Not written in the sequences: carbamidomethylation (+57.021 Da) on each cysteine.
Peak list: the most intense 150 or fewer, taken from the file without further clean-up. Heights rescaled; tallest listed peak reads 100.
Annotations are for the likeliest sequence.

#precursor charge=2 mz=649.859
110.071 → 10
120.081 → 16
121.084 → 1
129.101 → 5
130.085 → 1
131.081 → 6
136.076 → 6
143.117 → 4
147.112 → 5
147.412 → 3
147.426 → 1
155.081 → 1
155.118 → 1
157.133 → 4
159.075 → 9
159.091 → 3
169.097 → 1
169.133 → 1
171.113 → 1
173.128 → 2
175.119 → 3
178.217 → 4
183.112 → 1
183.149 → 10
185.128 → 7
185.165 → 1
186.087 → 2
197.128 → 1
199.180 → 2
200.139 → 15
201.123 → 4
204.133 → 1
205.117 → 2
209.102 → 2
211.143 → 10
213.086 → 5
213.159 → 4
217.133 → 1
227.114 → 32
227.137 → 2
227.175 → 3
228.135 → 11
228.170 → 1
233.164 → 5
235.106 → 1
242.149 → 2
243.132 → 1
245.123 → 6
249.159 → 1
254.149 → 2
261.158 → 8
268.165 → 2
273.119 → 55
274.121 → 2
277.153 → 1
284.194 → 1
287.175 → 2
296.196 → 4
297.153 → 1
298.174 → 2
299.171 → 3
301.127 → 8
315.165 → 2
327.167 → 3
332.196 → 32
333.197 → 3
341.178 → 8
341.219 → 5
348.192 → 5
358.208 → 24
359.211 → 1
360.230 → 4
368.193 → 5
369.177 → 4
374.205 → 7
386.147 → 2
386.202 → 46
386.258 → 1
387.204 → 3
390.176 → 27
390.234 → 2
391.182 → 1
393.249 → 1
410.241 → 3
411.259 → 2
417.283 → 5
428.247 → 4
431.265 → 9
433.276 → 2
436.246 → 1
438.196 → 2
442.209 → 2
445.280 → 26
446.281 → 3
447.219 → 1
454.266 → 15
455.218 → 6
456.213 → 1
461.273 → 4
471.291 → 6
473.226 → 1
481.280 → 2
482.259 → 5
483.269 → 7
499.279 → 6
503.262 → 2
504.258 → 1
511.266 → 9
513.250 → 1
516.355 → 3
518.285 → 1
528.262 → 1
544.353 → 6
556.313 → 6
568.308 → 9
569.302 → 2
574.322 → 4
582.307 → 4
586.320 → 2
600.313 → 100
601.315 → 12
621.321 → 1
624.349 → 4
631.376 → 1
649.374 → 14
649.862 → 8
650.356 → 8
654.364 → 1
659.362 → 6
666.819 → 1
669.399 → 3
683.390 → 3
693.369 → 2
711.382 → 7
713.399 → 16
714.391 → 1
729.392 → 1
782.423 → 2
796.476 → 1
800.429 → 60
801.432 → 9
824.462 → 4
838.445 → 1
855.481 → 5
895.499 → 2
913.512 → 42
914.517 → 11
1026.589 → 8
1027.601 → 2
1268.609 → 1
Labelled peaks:
y2 +HA 227.114
y3 +Y 390.176
y4 +I 503.262
y5 +P 600.313
y6 +I 713.399
y7 +S 800.429
y8 +I 913.512
y9 +L 1026.589
b2 +SA 159.075
b3 +N 273.119
b4 +L 386.202
b6 +IS 586.320
y2-18 209.102
y7-18 782.423
y8-18 895.499
b4-18 368.193
b4-17 369.177
b5-18 481.280
b5-17 482.259
b6-18 568.308
a2 131.081
a3 245.123
a4 358.208
p^2+ 649.862
internal-IS-28 173.128
internal-IS-18 183.112
internal-IP-28 183.149
internal-AN 186.087
internal-LI-28 199.180
internal-NL-28 200.139
internal-IS 201.123
internal-IP 211.143
internal-LI 227.175
internal-NL 228.135
internal-IY-28 249.159
internal-IY 277.153
internal-SIP 298.174
internal-ANL 299.171
internal-YH 301.127
internal-NLI 341.219
internal-PIY 374.205
internal-ISIP 411.259
internal-NLIS 428.247
internal-PIYH 511.266
immonium H 110.071
immonium Y 136.076
b3 iso1 274.121
a4 iso1 359.211
b4 iso1 387.204
y3 iso1 391.182
y4 iso1 504.258
b6-18 iso1 569.302
y5 iso1 601.315
p^2+ iso1 650.356
y6 iso1 714.391
y7 iso1 801.432
y8 iso1 914.517
y9 iso1 1027.601
Possible peptides: {"SANLISIPIYHA": "99%"}
Formula: C60H95N15O17
Theoretical neutral mass: 1297.7030 Da
Matched intensity: 64%
Backbone bonds with an ion: 9 of 11
Measured neutral mass: 1297.703 Da
Termini: one end was not made by the enzyme
Order taken from the database: S1-A2, H11-A12

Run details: Conditions of this sample: run type: standard; material: synthetic tryptic peptide pool. Note that the data were acquired on Orbitrap Fusion ETD with HCD fragmentation. No biological sample was used; the peptides were synthesised.